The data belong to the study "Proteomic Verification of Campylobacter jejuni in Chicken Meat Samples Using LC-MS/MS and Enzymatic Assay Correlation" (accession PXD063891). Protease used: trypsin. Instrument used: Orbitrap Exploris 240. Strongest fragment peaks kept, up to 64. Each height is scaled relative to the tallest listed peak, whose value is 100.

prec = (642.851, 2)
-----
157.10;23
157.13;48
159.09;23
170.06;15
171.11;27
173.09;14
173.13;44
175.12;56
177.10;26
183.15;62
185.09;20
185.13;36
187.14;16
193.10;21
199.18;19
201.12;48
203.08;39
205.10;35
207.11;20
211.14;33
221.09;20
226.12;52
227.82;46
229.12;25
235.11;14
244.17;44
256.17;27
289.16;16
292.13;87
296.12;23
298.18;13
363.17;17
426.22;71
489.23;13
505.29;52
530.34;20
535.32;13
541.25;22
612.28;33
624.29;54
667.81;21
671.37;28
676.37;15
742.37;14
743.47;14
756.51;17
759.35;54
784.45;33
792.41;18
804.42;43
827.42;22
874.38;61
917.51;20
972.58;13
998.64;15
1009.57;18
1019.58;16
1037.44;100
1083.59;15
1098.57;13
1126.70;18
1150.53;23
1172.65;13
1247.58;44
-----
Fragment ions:
mz,ion
244.17,y2 +PK
671.37,y7
784.45,y8 +I
1009.57,y10 +PQ
505.29,y10(2+)
205.10,b2 +GF
298.18,y3-NH3
177.10,a2
Rank 1: GFAPQIGDIAAPK
Conf.: strong, 90%
Modified residues: none | Molecular formula: C59H93N15O17 | Calculated mass: 1283.6874 Da | Precursor neutral mass: 1283.687 Da | Order not shown by the fragments: G1-F2, P4-Q5, G7-A11, P12-K13
Probably mixed in: LAALIQSEITAR, charge 2, m/z 643.38; its peaks: y1 175.12, b2 185.13, b3 256.17, y6 676.37, y7 804.42, y8 917.51